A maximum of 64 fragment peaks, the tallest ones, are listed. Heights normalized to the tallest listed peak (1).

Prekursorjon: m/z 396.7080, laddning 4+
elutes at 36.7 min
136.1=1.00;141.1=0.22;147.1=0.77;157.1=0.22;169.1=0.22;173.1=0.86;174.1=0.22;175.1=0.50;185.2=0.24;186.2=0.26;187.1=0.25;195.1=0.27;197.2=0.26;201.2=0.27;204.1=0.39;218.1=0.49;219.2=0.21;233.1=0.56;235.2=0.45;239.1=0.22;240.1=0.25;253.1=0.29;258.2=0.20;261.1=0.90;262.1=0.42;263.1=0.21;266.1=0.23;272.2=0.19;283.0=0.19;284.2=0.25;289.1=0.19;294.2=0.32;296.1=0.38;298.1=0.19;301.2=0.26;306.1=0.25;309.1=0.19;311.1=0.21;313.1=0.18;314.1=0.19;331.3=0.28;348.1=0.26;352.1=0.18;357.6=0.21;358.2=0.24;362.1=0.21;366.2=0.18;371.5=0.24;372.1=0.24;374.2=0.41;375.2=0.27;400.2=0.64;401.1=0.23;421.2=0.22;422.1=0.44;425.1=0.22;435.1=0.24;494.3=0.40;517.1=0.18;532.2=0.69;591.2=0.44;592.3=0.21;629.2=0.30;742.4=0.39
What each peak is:
136.1,immonium Y
147.1,y1
204.1,y2
294.2,b2
372.1,y7^2+ or b6^2+
374.2,y4-18
421.2,b7^2+
422.1,y8^2+
742.4,b6
Match: HRATYIVVHDGMGK
Confidence: 99%
Also possible: n/a
Modifications: none | Elemental formula: C69H110N22O19S | Calculated monoisotopic mass: 1582.8038 Da | Mass error: -0.6 ppm | Bond coverage: 5 of 13 | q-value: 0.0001 | Protein match: Uncharacterized Nudix hydrolase YfcD (yfcD, P65558) | Residues: 37-50 | Observed mass: 1582.803 Da

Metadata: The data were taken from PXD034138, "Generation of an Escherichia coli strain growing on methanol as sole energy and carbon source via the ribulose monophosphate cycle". The material is from Escherichia coli. The study compares the proteome of an ancestral methanol-dependent Escherichia coli strain (BW25113 ΔfrmA ΔtpiA expressing mdh, hps and phi) grown on methanol plus pyruvate with that of an evolved synthetic methylotroph grown on methanol alone. Five biological replicate cultures per strain were harvested at mid-exponential phase and analysed by label-free proteomics. The peptides come from proteins digested with trypsin. Acquisition instrument: Orbitrap Fusion Lumos. Low-resolution MS/MS; allow 0.5 m/z on fragment masses.